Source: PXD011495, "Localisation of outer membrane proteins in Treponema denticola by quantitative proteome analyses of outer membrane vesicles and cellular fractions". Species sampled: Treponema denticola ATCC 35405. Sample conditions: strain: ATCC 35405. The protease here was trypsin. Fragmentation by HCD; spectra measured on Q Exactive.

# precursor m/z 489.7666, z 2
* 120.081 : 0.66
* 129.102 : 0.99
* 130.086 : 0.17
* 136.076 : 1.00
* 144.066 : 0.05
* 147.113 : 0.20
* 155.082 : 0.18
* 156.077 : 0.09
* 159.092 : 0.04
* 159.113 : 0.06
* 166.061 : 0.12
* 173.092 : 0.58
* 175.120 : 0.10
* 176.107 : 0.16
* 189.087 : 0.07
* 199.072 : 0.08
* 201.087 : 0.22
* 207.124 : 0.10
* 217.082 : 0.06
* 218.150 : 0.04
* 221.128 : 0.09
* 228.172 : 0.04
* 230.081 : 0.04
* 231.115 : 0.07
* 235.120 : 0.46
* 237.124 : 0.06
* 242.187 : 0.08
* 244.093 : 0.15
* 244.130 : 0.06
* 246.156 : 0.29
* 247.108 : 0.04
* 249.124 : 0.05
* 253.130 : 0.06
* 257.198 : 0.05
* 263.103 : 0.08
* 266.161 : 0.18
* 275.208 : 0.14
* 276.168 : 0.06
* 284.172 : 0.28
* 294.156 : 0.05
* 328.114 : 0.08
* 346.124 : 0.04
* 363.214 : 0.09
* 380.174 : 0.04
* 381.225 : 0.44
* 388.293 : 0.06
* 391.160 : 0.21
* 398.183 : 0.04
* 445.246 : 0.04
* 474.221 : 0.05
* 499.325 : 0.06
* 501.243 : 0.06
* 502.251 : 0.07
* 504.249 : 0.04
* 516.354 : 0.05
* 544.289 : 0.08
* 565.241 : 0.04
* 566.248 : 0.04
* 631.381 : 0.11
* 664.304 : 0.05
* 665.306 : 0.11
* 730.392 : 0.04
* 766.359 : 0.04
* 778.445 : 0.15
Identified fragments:
  147.113 y1
  275.208 y2
  388.293 y3
  516.354 y4
  631.381 y5
  778.445 y6
  201.087 b2
  129.102 y1-H2O
  130.086 y1-NH3
  257.198 y2-H2O
  499.325 y4-NH3
  445.246 y7-H2O^2+
  173.092 a2
  391.160 int FDQ
  504.249 int FDQL
  120.081 imm F
Possible peptides:
- AEFDQLKK (confidence 99%)
Formula: C44H71N11O14
Mass error: +0.5 ppm
Cleavages seen: 6 of 7
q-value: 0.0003
Protein match: Glutaredoxin domain-containing protein (TDE_2752, Q73J24)
Position in protein: 53-60
Measured neutral mass: 977.519 Da
Order taken from the database: A1-E2